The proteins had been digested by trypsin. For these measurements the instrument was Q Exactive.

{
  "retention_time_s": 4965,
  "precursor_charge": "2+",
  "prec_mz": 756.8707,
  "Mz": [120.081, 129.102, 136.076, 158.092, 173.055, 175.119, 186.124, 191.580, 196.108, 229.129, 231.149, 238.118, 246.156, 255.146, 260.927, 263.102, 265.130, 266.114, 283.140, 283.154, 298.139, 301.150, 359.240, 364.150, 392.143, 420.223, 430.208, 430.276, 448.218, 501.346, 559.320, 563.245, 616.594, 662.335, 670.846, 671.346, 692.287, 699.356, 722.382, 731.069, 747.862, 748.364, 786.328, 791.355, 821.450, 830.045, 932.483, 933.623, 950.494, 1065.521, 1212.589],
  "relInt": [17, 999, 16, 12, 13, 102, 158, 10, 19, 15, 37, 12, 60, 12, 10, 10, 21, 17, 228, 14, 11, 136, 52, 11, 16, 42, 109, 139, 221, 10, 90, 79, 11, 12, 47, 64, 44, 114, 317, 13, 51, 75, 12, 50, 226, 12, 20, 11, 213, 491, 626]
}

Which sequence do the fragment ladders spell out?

With a charge of 2+, the precursor at m/z 756.8707 amounts to 1511.727 Da as a neutral molecule.

The y series is read from the C-terminus and starts from water plus a proton (19.018):
y1 175.119: +156.101 = R
y2 246.156: +71.037 = A
y3 359.240: +113.084 = L/I
y4 430.276: +71.036 = A
y5 559.320: +129.044 = E
y6 722.382: +163.062 = Y
y7 821.450: +99.068 = V
y8 950.494: +129.044 = E
y9 1065.521: +115.027 = D
y10 1212.589: +147.068 = F
How far from the last y ion to MH+? 300.15 = an unassigned stretch

b series from the N-terminal end, starting value H+ (1.007):
b2 173.055: +172.048 = a gap that could be D + G
b3 301.150: +128.095 = K
b4 448.218: +147.068 = F
b5 563.245: +115.027 = D
b6 692.287: +129.042 = E
b7 791.355: +99.068 = V

The steps fix <172.048>KFDEVYEALAR, where a mass stands for residues that they leave open. Any L could be I.

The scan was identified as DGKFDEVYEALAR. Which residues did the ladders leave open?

172.048 Da is DG, whose residues add up to 172.048.
The peptide's calculated mass is 1511.726 Da.

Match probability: 99%
Peak identities: imm(F) 120.081 | imm(Y) 136.076 | y1-NH3 158.092 | b2 173.055 | y1 175.119 | int GK 186.124 | y2-NH3 229.129 | y2 246.156 | int FD 263.102 | b3-H2O 283.140 | b3 301.150 | y3 359.240 | int YEA 364.150 | int FDE 392.143 | a4 420.223 | b4-H2O 430.208 | y4 430.276 | b4 448.218 | y5 559.320 | b5 563.245 | y11-NH3++ 662.335 | y11++ 670.846 | y11++ isotope 671.346 | b6 692.287 | y12++ 699.356 | y6 722.382 | prec-H2O++ 747.862 | prec-H2O++ isotope 748.364 | b7 791.355 | y7 821.450 | y8-H2O 932.483 | y8 950.494 | y9 1065.521 | y10 1212.589